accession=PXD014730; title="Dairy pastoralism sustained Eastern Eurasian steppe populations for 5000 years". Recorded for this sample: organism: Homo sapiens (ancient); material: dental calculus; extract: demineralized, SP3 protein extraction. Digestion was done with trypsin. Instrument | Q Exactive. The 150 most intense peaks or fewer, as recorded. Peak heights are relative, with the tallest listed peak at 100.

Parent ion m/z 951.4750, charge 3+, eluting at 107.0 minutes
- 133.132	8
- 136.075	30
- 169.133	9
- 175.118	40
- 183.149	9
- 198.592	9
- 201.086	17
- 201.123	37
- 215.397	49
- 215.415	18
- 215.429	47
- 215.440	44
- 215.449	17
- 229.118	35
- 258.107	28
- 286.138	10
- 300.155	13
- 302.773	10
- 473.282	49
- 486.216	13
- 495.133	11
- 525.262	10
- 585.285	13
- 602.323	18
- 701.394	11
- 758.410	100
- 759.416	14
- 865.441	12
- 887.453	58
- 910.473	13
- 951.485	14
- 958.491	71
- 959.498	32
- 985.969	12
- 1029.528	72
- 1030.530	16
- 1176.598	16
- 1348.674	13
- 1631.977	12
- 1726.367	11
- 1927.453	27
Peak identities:
175.118,y1
473.282,y4
602.323,y5
701.394,y6
758.410,y7
887.453,y8
958.491,y9
1029.528,y10
1176.598,y11
1348.674,y13
229.118,b2
300.155,b3
486.216,b5
585.285,b6
201.123,a2
201.086,int AE
258.107,int AEG
286.138,int EGV
136.075,Y immonium
759.416,y7 iso1
959.498,y9 iso1
1030.530,y10 iso1
Best hit: DLAEGVYDGLTLGAEATFAAEGVEGQLR [confident]
Modifications: none; Elemental formula: C124H194N32O45; Calculated mass: 2851.3876 Da; Mass error: +5.5 ppm; Share of listed intensity explained: 67%; Cleavages seen: 14 of 27; Measured neutral mass: 2851.403 Da; Order not shown by the fragments: D1-L2, E4-G5, Y7-E15, A16-T17, G25-L27